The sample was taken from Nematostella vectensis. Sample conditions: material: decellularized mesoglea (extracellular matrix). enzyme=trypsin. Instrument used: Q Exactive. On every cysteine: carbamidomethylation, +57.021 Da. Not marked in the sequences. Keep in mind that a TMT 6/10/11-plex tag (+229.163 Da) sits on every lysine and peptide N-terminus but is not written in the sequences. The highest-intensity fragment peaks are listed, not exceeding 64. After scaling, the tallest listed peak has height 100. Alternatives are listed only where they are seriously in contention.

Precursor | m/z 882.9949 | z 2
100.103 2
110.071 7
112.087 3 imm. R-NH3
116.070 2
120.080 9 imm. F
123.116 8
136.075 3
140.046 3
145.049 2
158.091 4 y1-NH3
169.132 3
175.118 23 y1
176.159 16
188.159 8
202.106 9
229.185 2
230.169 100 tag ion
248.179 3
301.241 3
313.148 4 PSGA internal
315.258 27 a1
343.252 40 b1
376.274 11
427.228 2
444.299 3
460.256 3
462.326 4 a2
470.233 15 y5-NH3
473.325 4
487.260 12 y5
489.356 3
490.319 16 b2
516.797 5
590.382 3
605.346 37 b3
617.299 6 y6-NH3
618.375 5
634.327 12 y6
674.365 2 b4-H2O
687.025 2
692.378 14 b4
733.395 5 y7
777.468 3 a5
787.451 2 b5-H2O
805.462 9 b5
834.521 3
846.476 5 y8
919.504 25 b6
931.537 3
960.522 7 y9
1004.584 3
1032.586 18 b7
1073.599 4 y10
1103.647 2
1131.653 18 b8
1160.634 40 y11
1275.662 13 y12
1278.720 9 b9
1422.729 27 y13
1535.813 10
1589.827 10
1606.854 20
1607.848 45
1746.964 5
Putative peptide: LFDSINLVFPSGAR (99%)
PTMs: only the fixed ones
Elemental formula: C79[13C]4H130N19[15N]O22
Intensity explained: 70%
Cleavages seen: 10 of 13
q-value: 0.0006
Neutral mass: 1763.975 Da